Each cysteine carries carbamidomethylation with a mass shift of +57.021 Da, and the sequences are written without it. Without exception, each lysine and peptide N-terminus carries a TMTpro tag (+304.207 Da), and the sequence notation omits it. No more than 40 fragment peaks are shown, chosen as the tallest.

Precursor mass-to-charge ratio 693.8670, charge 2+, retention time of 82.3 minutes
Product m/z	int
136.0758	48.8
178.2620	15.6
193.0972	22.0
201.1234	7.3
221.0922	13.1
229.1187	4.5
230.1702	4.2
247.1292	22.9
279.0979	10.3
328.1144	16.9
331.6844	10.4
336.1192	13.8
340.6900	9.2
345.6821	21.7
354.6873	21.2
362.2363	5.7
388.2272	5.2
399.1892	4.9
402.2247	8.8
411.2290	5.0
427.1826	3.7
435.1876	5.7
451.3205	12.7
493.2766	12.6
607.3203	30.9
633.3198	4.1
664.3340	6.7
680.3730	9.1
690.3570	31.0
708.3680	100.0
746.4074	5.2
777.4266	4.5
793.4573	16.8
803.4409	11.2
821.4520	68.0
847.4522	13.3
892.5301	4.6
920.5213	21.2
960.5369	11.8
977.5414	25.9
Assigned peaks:
247.1292 → y2
362.2363 → b1
493.2766 → b2
607.3203 → b3
708.3680 → b4
821.4520 → b5
920.5213 → b6
977.5414 → b7
229.1187 → y2-H2O
690.3570 → b4-H2O
803.4409 → b5-H2O
680.3730 → a4
793.4573 → a5
892.5301 → a6
193.0972 → int. GY-CO
221.0922 → int. GY
279.0979 → int. YD
336.1192 → int. GYD
435.1876 → int. VGYD
136.0758 → Y immonium
Suggested sequence: GMNTLVGYDL
Estimated probability: 99%
Mods: only the fixed ones | Formula: C55[13C]7H100N12[15N]2O19S | Precursor error: +0.7 ppm | Backbone bonds with an ion: 8 of 9 | Protein's organism: Mus musculus | Cleavage: one end was not made by the enzyme

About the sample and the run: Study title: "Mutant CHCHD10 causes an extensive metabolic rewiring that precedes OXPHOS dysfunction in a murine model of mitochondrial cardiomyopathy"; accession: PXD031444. Sample species: Mus musculus. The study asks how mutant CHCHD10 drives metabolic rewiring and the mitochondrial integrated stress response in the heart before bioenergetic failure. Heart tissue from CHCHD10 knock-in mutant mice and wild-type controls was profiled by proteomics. Digestion was done with trypsin. Fragmentation: HCD; instrument: Orbitrap Fusion Lumos.